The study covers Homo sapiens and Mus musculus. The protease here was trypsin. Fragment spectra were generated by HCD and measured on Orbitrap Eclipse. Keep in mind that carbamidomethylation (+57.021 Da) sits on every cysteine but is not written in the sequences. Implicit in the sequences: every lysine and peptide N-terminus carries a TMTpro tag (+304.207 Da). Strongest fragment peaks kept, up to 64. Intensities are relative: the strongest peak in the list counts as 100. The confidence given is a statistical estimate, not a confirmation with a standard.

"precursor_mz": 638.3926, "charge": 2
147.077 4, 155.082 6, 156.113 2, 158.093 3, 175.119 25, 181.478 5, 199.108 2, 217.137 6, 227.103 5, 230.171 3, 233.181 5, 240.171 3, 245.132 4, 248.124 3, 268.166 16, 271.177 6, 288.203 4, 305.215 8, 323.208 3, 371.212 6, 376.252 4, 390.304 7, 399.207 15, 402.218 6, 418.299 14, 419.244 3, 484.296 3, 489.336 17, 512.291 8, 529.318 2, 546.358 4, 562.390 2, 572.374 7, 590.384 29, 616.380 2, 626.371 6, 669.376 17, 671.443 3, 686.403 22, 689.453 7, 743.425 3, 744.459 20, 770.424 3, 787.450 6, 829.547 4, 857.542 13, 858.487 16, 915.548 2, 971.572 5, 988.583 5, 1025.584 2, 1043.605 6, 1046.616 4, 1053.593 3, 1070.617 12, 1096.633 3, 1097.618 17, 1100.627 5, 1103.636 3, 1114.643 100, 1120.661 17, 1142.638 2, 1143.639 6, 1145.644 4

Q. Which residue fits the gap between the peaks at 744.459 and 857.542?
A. The gap amounts to 113.083; the matching residue is leucine or isoleucine (L/I) at residue mass 113.084.

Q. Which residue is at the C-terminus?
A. Arginine (R).

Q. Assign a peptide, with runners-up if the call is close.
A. LATPGLMIR
Est. probability: 99%

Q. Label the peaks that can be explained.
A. 175.12: y1; 288.20: y2; 419.24: y3; 686.40: y6; 787.45: y7; 858.49: y8; 418.30: b1; 489.34: b2; 590.38: b3; 744.46: b5; 857.54: b6; 988.58: b7; 158.09: y1-NH3; 271.18: y2-NH3; 402.22: y3-NH3; 669.38: y6-NH3; 770.42: y7-NH3; 572.37: b3-H2O; 390.30: a1; 562.39: a3; 829.55: a6; 155.08: internal PG; 199.11: internal TP; 217.14: internal LM-CO; 245.13: internal LM; 268.17: internal PGL; 399.21: internal PGLM; 512.29: internal PGLMI; 305.22: tag ion